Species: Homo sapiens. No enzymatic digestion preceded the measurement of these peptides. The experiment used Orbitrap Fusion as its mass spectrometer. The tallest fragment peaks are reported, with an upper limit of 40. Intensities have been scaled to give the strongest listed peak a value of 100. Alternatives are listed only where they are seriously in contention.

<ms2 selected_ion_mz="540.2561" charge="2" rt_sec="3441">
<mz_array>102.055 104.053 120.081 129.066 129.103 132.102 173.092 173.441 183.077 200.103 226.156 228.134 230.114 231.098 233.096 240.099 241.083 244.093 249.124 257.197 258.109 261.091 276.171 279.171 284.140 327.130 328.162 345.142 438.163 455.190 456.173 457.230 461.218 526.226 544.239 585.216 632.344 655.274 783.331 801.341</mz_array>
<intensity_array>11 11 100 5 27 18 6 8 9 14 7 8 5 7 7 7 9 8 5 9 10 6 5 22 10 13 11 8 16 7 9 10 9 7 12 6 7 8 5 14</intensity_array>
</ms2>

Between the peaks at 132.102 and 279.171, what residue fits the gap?
Here the gap is 147.069, a match for phenylalanine (F) with its residue mass of 147.068.

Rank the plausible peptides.
AQQDTQEFL - 99%

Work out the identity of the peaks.
102.055 immonium E | 120.081 immonium F | 132.102 y1 | 183.077 b2-17 | 200.103 b2 | 230.114 TQ internal | 240.099 QE-18 internal | 244.093 QD internal | 258.109 QE internal | 279.171 y2 | 327.130 QDT-18 internal | 328.162 b3 | 345.142 QDT internal | 526.226 b5-18 | 544.239 b5 | 655.274 b6-17 | 783.331 b7-18 | 801.341 b7

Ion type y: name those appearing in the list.
y1 and y2.

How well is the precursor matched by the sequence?
Error +4.2 ppm vs. calculated m/z 540.2538.

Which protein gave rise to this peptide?
Ubiquitin carboxyl-terminal hydrolase 20 (USP20, Q9Y2K6), residues 228 to 236.

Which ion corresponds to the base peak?
The peak at m/z 120.081 is the ion immonium F, which here means the immonium ion of phenylalanine.